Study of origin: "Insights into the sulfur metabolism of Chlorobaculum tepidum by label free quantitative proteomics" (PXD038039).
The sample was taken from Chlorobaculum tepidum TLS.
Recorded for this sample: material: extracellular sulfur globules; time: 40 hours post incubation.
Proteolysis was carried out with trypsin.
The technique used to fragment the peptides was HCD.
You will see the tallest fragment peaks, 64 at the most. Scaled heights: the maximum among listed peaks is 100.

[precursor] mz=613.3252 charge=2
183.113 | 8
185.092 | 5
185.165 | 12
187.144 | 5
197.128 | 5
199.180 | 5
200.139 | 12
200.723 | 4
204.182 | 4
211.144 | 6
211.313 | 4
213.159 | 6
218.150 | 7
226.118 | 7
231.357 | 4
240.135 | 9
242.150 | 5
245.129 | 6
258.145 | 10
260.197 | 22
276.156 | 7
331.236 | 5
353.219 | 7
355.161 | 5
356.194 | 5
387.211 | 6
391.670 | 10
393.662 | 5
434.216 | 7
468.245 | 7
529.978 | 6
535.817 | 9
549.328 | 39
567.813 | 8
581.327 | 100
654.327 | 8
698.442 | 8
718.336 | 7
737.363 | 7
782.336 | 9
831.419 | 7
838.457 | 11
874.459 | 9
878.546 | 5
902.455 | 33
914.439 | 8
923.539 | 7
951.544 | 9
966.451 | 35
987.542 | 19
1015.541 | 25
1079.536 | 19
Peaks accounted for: 260.20 (y2 +LK); 331.24 (y3 +A); 782.34 (b6); 391.67 (b6^2); 966.45 (b8 +LA); 1079.54 (b9 +L); 387.21 (b3-CH4SO); 718.34 (b6-CH4SO); 831.42 (b7-CH4SO); 902.46 (b8-CH4SO); 1015.54 (b9-CH4SO); 581.33 (parent-CH4SO^2)
Candidates:
* M(ox)FRPM(ox)SLALK [90%]
Mods: oxidation on M1 and oxidation on M5 | Formula: C54H92N14O14S2 | Monoisotopic mass: 1224.6359 Da | Observed mass: 1224.636 Da | Residues whose order the peaks leave open: M1-S6